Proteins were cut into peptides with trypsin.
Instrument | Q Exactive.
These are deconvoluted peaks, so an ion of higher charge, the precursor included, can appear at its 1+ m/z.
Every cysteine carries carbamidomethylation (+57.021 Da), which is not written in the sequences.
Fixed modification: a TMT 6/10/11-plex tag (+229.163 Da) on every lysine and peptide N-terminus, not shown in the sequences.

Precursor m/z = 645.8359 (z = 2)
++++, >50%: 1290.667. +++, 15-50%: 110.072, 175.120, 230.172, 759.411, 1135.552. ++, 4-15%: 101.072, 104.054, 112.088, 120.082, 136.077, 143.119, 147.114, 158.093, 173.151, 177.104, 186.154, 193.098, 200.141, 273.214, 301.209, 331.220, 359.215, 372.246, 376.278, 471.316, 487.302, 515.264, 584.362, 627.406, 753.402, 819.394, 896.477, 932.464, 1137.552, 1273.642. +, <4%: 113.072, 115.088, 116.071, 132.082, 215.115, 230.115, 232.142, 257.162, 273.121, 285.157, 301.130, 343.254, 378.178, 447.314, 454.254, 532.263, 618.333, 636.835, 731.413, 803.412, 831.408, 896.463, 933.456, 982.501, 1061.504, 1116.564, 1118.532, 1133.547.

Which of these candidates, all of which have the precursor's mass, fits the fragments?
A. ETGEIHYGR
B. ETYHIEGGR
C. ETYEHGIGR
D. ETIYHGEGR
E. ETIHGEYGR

A, peptide ETGEIHYGR.

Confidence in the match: 0.99
Explained peaks:
110.072 → immonium H
112.088 → immonium R-17
136.077 → immonium Y
158.093 → y1-17
175.120 → y1
215.115 → y2-17
230.172 → cleaved tag
232.142 → y2
331.220 → a1
359.215 → b1
378.178 → y3-17
532.263 → y4
636.835 → parent-18^2
731.413 → a5
759.411 → b5
831.408 → y7
896.463 → b6
932.464 → y8
1116.564 → b8
1290.667 → parent